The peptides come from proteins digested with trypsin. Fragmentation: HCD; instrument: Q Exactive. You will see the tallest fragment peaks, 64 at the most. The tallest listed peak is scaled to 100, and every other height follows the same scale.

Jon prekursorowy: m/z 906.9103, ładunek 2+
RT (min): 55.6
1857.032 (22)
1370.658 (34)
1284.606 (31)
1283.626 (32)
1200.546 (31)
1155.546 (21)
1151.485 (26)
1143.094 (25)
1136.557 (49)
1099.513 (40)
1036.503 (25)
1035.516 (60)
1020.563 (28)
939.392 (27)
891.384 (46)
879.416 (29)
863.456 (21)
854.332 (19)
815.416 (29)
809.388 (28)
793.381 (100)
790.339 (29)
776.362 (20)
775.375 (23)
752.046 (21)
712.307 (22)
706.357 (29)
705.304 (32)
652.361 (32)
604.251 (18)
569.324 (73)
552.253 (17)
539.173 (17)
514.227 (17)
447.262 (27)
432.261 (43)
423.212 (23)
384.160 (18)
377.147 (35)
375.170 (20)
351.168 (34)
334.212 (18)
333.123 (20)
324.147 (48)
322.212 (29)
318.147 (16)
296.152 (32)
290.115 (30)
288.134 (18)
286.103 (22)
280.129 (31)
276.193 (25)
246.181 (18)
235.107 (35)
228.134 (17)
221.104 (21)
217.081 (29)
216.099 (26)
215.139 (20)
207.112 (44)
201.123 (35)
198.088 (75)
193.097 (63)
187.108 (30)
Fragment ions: 198.088: b(3)-H2O, 569.324: y(4), 1136.557: y(9)-CH4SO, 432.261: y(3), 1099.513: y(8), 1370.658: y(11)-CH4SO, 1283.626: y(10)-CH4SO, 652.361: y(5)-CH4SO, 1200.546: y(9), 815.416: y(6)-CH4SO, 879.416: y(6), 216.099: b(3), 246.181: y(2)
Hits: {"ASGYSFTGYYM(ox)HWVK": "99%"}
PTMs: oxidation on M11
Bonds covered: 7 of 14
Residues whose order the peaks leave open: A1-G3, Y4-F6, G8-Y9, Y10-M11, V14-K15